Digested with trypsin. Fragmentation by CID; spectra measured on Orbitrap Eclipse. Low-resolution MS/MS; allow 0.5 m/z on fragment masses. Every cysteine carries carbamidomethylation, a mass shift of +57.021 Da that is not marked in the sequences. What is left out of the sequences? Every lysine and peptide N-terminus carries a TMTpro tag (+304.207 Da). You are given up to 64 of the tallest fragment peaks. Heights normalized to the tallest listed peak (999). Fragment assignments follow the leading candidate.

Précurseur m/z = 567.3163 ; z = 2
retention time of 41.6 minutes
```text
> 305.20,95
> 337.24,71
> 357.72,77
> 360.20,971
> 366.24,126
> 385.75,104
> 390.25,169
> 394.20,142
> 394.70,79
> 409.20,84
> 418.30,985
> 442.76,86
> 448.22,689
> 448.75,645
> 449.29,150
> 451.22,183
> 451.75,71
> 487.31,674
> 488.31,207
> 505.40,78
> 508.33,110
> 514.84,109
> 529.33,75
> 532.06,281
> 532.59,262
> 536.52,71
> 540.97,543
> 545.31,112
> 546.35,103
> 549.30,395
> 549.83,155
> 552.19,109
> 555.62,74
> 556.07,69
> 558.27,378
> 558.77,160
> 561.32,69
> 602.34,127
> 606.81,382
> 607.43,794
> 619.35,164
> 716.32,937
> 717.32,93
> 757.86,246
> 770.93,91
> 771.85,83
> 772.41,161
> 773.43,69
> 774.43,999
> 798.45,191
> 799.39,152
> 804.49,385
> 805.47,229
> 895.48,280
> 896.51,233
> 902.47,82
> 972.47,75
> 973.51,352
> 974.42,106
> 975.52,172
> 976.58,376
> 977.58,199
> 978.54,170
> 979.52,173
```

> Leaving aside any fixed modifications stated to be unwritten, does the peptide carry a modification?
No, none.

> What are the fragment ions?
360.20 -> y3 | 390.25 -> a1 | 418.30 -> b1 | 487.31 -> a2 | 558.27 -> parent-H2O++ | 602.34 -> b3 | 619.35 -> y6 | 716.32 -> y7 | 717.32 -> y7 iso1 | 774.43 -> b5 | 902.47 -> b6

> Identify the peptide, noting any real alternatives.
IPSGDQGR (very likely)

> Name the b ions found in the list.
b1, b3, b5 and b6.